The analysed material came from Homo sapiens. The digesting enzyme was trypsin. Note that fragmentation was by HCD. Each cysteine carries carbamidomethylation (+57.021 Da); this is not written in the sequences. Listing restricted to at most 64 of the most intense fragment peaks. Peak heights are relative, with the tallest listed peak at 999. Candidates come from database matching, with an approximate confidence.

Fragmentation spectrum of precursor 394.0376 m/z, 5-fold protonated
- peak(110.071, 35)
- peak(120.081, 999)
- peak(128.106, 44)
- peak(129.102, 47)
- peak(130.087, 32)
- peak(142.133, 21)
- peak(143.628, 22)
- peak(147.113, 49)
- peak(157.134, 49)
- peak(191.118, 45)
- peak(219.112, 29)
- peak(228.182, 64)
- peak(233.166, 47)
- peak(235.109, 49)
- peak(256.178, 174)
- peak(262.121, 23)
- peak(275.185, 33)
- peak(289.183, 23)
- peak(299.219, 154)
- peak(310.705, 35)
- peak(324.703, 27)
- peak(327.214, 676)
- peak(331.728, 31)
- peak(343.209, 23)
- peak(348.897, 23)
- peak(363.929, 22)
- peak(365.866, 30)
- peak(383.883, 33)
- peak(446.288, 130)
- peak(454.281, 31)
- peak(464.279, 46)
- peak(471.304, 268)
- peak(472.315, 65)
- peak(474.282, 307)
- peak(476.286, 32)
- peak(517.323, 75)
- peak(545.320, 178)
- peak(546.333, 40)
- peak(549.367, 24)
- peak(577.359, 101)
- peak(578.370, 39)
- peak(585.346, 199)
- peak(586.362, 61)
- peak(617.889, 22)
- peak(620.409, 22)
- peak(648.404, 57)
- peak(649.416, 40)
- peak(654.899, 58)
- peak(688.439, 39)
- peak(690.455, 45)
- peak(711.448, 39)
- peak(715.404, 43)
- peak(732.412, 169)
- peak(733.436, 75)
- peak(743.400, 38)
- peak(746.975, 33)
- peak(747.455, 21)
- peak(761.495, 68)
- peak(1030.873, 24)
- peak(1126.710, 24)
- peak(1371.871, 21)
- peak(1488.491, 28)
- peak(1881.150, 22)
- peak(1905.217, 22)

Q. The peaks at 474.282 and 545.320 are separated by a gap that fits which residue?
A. For a gap of 71.038, the match is alanine (A), with residue mass 71.037.

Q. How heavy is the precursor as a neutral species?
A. By the relation M = (m/z − 1.00728) × 5, M is 1965.152 Da.

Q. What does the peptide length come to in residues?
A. Residues: 17.

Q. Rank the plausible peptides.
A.
* RVAFALHRGLIFNPRAK (confidence 99%)

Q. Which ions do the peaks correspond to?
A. 147.113 is y1 +K | 471.304 is y4 +PRA | 585.346 is y5 +N | 732.412 is y6 +F | 586.362 is y10^2+ | 256.178 is b2 +RV | 327.214 is b3 +A | 474.282 is b4 +F | 545.320 is b5 +A | 476.286 is b8^2+ +LHR | 129.102 is y1-18 | 130.087 is y1-17 | 454.281 is y4-17 | 120.081 is b2-17^2+ | 228.182 is a2 | 299.219 is a3 | 446.288 is a4 | 517.323 is a5 | 191.118 is int(AF-28) | 219.112 is int(AF) | 262.121 is int(FN) | 110.071 is imm(H)

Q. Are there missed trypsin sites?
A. Number missed: 3, directly after R1, R8 and R15.

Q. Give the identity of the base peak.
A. m/z 120.081 is due to b2-17^2+, that is, the first 2 residues (RV), charge 2+ after loss of ammonia.